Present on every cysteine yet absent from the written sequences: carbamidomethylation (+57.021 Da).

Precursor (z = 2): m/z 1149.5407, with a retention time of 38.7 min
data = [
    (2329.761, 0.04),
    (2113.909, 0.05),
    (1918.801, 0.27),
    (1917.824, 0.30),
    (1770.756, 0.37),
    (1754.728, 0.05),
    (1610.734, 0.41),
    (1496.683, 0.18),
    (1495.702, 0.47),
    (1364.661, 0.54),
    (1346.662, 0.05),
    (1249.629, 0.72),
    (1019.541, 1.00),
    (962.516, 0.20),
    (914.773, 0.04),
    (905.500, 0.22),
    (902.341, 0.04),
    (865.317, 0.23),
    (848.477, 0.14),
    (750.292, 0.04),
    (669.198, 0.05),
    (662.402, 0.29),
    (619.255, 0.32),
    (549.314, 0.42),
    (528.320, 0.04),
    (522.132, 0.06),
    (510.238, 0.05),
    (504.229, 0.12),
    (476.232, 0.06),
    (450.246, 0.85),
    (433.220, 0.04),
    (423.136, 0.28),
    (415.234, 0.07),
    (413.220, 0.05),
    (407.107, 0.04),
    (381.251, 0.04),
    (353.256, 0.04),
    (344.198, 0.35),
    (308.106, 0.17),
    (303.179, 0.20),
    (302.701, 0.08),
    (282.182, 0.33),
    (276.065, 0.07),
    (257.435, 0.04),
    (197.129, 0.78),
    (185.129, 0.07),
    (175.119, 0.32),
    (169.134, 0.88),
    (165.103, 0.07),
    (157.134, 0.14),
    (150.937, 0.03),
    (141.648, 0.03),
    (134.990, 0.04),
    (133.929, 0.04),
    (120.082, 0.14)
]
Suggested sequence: ALPVFCDMDTEGGGWLVFQR
Probability: 0.99
PTMs: only the fixed ones; Molecular formula: C103H152N26O30S2; Monoisotopic mass: 2297.0609 Da; Error: +2.6 ppm; Matched intensity: 87%; Bond coverage: 17 of 19; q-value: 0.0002; Organism: Homo sapiens; Order taken from the database: A1-L2, T10-E11
Ions assigned: [(1019.54, "y9"), (169.13, "internal-PV-CO"), (450.25, "y3"), (197.13, "internal-PV"), (1249.63, "y11"), (1364.66, "y12"), (1495.70, "y13"), (549.31, "y4"), (1610.73, "y14"), (1770.76, "y15"), (344.20, "internal-PVF"), (282.18, "b3"), (619.26, "internal-PVFCD"), (175.12, "y1"), (1917.82, "y16"), (662.40, "y5"), (423.14, "internal-FCD"), (905.50, "y7"), (962.52, "y8"), (303.18, "y2"), (308.11, "internal-FC"), (120.08, "imm F"), (848.48, "y6"), (157.13, "a2"), (504.23, "internal-PVFC"), (185.13, "b2"), (276.07, "internal-CD"), (522.13, "internal-CDMD"), (1346.66, "y12-H2O"), (750.29, "internal-PVFCDM"), (433.22, "y3-NH3"), (407.11, "internal-CDM"), (381.25, "b4"), (353.26, "a4"), (528.32, "b5")]

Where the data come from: The origin of the sample is Homo sapiens. Sample conditions: material: serum; clinical group: HLA-conferred type 1 diabetes risk. The sample was digested using trypsin. Fragmentation: HCD; instrument: Q Exactive HF.